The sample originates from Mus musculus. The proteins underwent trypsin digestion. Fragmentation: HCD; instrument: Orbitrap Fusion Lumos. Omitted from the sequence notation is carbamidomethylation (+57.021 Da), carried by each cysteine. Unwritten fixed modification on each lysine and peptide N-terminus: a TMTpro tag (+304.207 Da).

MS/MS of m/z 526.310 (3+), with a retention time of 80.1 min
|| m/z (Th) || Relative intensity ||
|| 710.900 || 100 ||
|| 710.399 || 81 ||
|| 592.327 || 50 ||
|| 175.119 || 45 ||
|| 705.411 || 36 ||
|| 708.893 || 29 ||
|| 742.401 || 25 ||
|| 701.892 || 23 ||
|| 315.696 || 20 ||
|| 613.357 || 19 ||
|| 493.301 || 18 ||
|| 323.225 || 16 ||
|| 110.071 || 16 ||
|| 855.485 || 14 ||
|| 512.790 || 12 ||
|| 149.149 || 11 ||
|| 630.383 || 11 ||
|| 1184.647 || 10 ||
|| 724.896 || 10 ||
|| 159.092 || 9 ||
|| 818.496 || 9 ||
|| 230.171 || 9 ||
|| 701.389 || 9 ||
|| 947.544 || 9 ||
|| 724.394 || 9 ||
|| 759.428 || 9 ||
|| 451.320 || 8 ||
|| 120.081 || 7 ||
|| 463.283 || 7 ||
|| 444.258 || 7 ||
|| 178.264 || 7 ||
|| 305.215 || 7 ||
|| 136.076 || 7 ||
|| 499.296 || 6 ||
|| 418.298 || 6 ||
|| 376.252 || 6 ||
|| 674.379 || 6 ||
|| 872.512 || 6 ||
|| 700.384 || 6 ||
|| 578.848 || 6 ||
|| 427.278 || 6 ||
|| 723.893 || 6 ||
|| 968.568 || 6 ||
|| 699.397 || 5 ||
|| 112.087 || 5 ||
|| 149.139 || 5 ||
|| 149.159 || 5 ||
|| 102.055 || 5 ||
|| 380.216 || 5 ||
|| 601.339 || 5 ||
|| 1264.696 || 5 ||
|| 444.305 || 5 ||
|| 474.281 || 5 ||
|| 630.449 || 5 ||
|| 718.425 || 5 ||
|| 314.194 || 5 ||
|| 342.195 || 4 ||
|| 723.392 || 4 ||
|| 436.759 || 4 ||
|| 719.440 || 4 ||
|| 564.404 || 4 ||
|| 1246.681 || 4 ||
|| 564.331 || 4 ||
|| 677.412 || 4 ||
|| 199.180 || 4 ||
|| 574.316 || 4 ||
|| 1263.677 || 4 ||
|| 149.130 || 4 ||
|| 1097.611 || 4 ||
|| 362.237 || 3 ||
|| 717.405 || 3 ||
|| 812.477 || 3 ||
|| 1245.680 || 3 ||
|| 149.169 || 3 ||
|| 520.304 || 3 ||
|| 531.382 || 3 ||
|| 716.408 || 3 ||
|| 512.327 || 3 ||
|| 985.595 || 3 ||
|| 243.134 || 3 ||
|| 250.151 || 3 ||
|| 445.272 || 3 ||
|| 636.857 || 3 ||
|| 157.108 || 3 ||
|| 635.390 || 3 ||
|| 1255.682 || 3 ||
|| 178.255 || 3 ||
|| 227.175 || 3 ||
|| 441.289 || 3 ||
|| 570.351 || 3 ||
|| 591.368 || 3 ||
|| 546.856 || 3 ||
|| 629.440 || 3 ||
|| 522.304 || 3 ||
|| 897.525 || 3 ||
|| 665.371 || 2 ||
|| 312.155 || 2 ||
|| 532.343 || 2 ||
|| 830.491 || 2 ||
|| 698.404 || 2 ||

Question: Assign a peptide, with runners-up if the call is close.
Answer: ASELLEWIRR
ID confidence: 0.99

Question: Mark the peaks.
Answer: Imm-E 102.055, Imm-R-NH3 112.087, y1-H2O 157.108, Imm-W 159.092, y1 175.119, int. LL-CO 199.180, int. LL 227.175, int. EL 243.134, intact tag 305.215, y2-NH3 314.194, y4^2 315.696, b1 376.252, y5^2 380.216, y3-NH3 427.278, y6^2 436.759, y3 444.305, b2-H2O 445.272, b2 463.283, y7^2 493.301, prec-H2O^3 520.304, a3 564.331, b3-H2O 574.316, b3 592.327, y9^2 601.339, y4-NH3 613.357, y4 630.383, a4 677.412, b4 705.411, y5-NH3 742.401, y5 759.428, b5 818.496, y6-NH3 855.485, y6 872.512, b6 947.544, y7-NH3 968.568, y7 985.595, y8-NH3 1097.611, y9-NH3 1184.647